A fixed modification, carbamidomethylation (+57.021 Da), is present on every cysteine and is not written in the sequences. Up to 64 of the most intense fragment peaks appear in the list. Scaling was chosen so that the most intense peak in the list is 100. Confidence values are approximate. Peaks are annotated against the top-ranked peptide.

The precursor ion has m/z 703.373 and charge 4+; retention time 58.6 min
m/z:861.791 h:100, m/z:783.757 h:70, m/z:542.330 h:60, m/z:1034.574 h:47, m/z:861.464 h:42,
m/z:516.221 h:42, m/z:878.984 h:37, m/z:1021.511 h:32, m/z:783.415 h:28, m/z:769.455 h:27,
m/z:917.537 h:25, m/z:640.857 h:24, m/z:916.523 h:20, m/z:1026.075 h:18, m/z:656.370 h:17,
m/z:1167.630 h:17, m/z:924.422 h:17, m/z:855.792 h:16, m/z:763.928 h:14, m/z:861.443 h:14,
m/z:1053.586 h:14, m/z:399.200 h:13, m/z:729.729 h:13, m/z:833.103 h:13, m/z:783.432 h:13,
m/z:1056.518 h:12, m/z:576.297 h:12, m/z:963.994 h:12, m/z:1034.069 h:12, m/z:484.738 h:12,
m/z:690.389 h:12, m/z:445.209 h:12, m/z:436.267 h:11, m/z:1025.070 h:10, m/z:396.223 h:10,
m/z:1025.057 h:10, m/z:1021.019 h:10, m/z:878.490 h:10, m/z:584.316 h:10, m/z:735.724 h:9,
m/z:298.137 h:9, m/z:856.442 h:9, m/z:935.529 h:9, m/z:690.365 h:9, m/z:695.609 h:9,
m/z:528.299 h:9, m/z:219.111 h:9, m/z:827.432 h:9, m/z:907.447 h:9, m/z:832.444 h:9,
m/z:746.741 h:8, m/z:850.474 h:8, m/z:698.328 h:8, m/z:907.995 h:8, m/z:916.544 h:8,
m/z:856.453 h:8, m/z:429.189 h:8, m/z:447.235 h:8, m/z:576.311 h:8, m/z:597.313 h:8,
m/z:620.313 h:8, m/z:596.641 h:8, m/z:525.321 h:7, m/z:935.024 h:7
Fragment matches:
y5	542.33
y6 +N	656.37
y7 +L	769.46
y8 +F	916.52
y9 +H	1053.59
y10 +N	1167.63
y10^2	584.32
y11^2 +I	640.86
y12^2 +V	690.39
y13^2 +F	763.93
y16^2 +GTA	878.49
y17^2 +L	935.02
y19^2 +PT	1034.07
y22^3 +SGH	783.42
y23^3 +F	832.44
y24^3 +S	861.46
b19^2	1021.51
y19-H2O^2	1025.07
b3-H2O	298.14
b4-H2O	445.21
b9-H2O	924.42
internal-PGIQ	396.22
internal-FSGH	429.19
y24^3 isotope	861.79
y17^2 isotope	935.53
Best match: EVSFSGHPTLGTAFVINHFLNPGIQK - 0.99
Mods: none
Matched intensity: 48%
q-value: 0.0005
From protein: PhzF family phenazine biosynthesis protein (NEF87_003860, A0ABY6HVL9)
Position in protein: 74-99
Species: Candidatus Lokiarchaeum
Neutral mass: 2809.463 Da
Order not fixed by the main ion series: E1-V2, S5-H7, P8-T9, G11-A13, P22-K26

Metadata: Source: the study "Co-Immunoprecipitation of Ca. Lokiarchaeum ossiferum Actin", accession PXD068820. Sampled organism(s): Candidatus Lokiarchaeum ossiferum. The sample: material: formaldehyde-crosslinked cell lysate; treatment: IgG beads (control); extract: immunoprecipitation, on-bead digest. Protease used: trypsin. Mass spectrometer used: timsTOF HT.